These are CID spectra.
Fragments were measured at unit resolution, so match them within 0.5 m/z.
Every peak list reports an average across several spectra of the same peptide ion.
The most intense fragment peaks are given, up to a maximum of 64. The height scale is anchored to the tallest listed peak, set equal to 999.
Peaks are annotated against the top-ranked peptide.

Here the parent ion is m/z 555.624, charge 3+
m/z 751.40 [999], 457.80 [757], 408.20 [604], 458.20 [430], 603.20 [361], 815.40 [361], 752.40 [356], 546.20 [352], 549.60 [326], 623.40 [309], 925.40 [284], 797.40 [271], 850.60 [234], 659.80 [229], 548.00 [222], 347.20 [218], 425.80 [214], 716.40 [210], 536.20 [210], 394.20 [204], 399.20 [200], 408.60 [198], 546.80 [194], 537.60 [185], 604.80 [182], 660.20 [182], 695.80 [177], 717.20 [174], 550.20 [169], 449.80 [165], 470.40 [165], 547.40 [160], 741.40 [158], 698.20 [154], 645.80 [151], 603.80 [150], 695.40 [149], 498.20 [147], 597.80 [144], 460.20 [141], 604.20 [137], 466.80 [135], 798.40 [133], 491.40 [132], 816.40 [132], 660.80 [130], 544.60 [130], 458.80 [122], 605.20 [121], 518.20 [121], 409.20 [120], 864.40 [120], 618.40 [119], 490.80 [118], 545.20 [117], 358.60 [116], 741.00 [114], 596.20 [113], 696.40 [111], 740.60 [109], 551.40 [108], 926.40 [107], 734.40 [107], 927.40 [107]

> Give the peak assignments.
| m/z | ion |
|---|---|
| 347.20 | y3 |
| 408.20 | b7^2+ |
| 425.80 | y7^2+ |
| 457.80 | b8^2+ |
| 549.60 | precursor-H2O^3+ |
| 603.20 | b10^2+ |
| 623.40 | y5 |
| 695.40 | b12^2+ |
| 716.40 | b6 |
| 734.40 | y6-NH3 |
| 751.40 | y6 |
| 752.40 | y6 isotope |
| 815.40 | b7 |
| 816.40 | b7 isotope |

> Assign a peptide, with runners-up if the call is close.
1. LM[+15.9949]TPEQVVQYIAEK, high, 99%

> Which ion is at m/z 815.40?
The ion b7 accounts for m/z 815.40: the first 7 residues (LMTPEQV), charge 1+.